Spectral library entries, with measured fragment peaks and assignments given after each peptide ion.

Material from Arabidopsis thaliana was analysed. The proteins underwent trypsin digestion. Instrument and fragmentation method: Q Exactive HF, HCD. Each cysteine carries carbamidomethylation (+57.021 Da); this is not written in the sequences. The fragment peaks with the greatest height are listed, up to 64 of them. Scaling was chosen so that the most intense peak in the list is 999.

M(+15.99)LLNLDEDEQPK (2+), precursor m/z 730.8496
```
124.111 (60)
129.102 (84) "y1-H2O"
130.031 (56)
141.101 (73)
147.112 (84) "y1"
148.042 (38)
169.133 (365)
183.112 (23)
197.128 (136) "b2-CH4SO"
199.179 (103) "int LL-CO"
200.138 (54) "int LN-CO"
201.122 (23) "int LD-CO"
226.154 (89) "y2-H2O"
227.065 (20) "int DE-H2O"
227.174 (39) "int LL"
228.133 (117) "int LN"
229.117 (45) "int LD"
233.131 (999) "a2"
237.158 (44)
244.164 (577) "y2"
245.075 (83) "int DE"
261.125 (481) "b2"
274.187 (18)
282.180 (72)
282.214 (21)
292.201 (47)
310.176 (20)
310.210 (181) "b3-CH4SO"
341.216 (22) "int LLN"
342.200 (53)
355.196 (179) "y3-NH3"
360.102 (46) "int DED"
369.210 (37)
373.208 (19)
374.117 (56) "int EDE"
374.208 (287) "b3"
484.237 (48) "y4-NH3"
488.248 (21) "b4"
489.144 (49) "int DEDE"
501.264 (41) "y4"
502.250 (99)
569.307 (85)
587.228 (22)
617.276 (63)
618.184 (35)
716.268 (21)
728.305 (19) "y6-NH3"
745.326 (19) "y6"
746.321 (59)
769.381 (56)
843.333 (23) "y7-NH3"
845.311 (22)
860.359 (45) "y7"
861.345 (146)
898.425 (20)
973.437 (42) "y8"
974.421 (108)
1070.455 (22) "y9-NH3"
1071.440 (44)
1087.469 (41)
1088.469 (220)
1126.533 (59)
1201.550 (149)
1324.605 (19)
```
Match probability: 98%

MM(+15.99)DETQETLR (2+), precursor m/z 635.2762
```
139.086 (19)
142.068 (81)
150.054 (56)
158.092 (44) "y1-NH3"
167.081 (72)
175.118 (284) "y1"
187.089 (244)
187.144 (25) "int TL-CO"
198.058 (999)
199.065 (121)
213.086 (21)
215.084 (216) "b2-CH4SO"
215.139 (20) "int TL"
217.063 (38)
217.081 (15) "int DE-CO"
227.065 (32) "int DE-H2O"
230.113 (52) "int TQ"
245.077 (43) "int DE"
258.106 (27) "int QE"
258.127 (30)
262.056 (70)
263.069 (149) "int M(+15.99)D"
271.176 (37) "y2-NH3"
279.082 (151) "b2"
282.108 (21)
288.202 (87) "y2"
300.118 (28)
310.102 (28)
328.114 (66)
330.110 (98) "b3-CH4SO"
341.143 (36) "int ETQ-H2O"
356.106 (21)
359.156 (39) "int ETQ"
372.223 (29) "y3-NH3"
389.249 (217) "y3"
392.109 (54) "int M(+15.99)DE"
394.109 (90) "b3"
431.157 (23)
459.152 (30) "b4-CH4SO"
500.280 (32) "y4-H2O"
518.292 (179) "y4"
528.748 (29)
537.755 (23)
579.779 (24)
603.282 (57)
603.775 (34)
629.322 (72) "y5-NH3"
646.350 (230) "y5"
703.371 (41)
729.387 (23) "y6-H2O"
730.372 (25) "y6-NH3"
747.397 (487) "y6"
832.413 (20)
858.429 (90) "y7-H2O"
876.439 (318) "y7"
947.441 (38)
973.457 (65) "y8-H2O"
974.445 (57) "y8-NH3"
991.465 (744) "y8"
1001.450 (34)
1047.481 (21)
1074.504 (144) "y9-CH4SO"
1084.480 (24)
1138.502 (37) "y9"
```
Match probability: 98%